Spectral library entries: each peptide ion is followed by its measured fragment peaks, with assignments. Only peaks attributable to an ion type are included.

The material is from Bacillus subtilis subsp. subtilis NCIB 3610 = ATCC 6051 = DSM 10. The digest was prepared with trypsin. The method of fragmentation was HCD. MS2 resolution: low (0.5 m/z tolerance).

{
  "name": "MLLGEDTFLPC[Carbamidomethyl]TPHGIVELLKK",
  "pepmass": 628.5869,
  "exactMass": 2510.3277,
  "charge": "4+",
  "mass_to_charge": [217.1, 245.1, 275.2, 358.1, 415.2, 498.4, 501.3, 618.0, 697.9, 729.4, 742.2, 760.2, 803.4, 907.4, 908.4, 1133.6],
  "intensity": [41, 25, 16, 10, 16, 100, 11, 16, 14, 11, 16, 20, 36, 18, 12, 17],
  "label": ["a2", "b2", "y2", "b3", "b4", "y13+++", "y4", "y11++", "y12++", "y6", "b7-H2O", "b7", "y14++", "b8", "b8 isotope", "y10"]
}
Confidence: 90%

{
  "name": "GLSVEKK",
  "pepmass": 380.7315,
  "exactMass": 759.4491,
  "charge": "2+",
  "mass_to_charge": [240.1, 257.2, 258.1, 275.2, 295.7, 339.1, 357.2, 371.9, 386.2, 404.2, 405.2, 503.2, 504.2, 572.3, 590.3, 591.2],
  "intensity": [34, 7, 19, 33, 16, 3, 3, 11, 15, 17, 4, 15, 3, 5, 100, 22],
  "label": ["b3-H2O", "y2-H2O", "b3", "y2", "y5++", "b4-H2O", "b4", "parent-H2O++", "y3-H2O", "y3", "y3 isotope", "y4", "y4 isotope", "y5-H2O", "y5", "y5 isotope"]
}
Confidence: 99%

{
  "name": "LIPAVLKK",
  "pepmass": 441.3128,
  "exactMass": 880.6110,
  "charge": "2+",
  "mass_to_charge": [227.1, 257.2, 275.3, 328.4, 388.2, 487.3, 558.3, 655.3, 656.3],
  "intensity": [17, 10, 8, 100, 9, 11, 13, 87, 23],
  "label": ["b2", "y2-H2O", "y2", "y6++", "y3", "y4", "y5", "y6", "y6 isotope"]
}
Confidence: 98%

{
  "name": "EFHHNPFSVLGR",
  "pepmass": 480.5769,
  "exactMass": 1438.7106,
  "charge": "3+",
  "mass_to_charge": [215.1, 232.2, 328.2, 345.2, 372.7, 381.7, 396.1, 414.1, 444.3, 489.9, 531.2, 532.3, 551.1, 665.1, 666.2, 678.3, 775.3],
  "intensity": [7, 14, 10, 34, 11, 12, 9, 9, 22, 8, 100, 26, 7, 25, 8, 18, 11],
  "label": ["y2-NH3", "y2", "y3-NH3", "y3", "b6-H2O++", "b6++", "b3-H2O", "b3", "y4", "b8-H2O++", "y5", "y5 isotope", "b4", "b5", "b5 isotope", "y6", "y7"]
}
Confidence: 99%